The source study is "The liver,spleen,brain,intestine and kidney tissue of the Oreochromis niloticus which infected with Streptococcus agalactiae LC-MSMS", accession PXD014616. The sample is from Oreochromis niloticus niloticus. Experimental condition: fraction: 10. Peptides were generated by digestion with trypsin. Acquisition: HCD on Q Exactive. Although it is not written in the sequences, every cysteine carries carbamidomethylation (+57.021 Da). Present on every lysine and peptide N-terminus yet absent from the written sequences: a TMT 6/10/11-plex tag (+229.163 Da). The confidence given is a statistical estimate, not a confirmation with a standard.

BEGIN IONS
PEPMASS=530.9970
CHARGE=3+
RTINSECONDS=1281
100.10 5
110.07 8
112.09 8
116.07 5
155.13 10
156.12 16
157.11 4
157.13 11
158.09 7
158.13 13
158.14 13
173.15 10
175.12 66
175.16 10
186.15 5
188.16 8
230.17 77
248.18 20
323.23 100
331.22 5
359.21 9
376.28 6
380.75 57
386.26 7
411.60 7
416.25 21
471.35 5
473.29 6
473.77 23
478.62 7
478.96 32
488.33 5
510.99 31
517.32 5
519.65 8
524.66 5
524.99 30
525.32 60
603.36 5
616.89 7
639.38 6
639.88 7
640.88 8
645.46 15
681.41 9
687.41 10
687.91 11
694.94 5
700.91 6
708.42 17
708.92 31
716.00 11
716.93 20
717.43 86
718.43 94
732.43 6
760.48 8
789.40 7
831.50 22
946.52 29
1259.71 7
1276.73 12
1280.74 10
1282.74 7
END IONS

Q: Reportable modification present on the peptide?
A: No, there is none to report.

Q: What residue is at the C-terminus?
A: Arginine, i.e. R.

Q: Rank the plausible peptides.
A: EKDDLKR
Match confidence: 0.85

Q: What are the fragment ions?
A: Imm-R-NH3 at 112.09; y1-H2O at 157.11; y1-NH3 at 158.09; y1 at 175.12; tag ion at 230.17; y3++ at 323.23; a1 at 331.22; b1 at 359.21; y4++ at 380.75; y6+++ at 411.60; b3++ at 416.25; b4++ at 473.77; parent-H2O+++ at 524.99; parent-NH3+++ at 525.32; y6++ at 616.89; y3 at 645.46; y4 at 760.48; b3 at 831.50; b4 at 946.52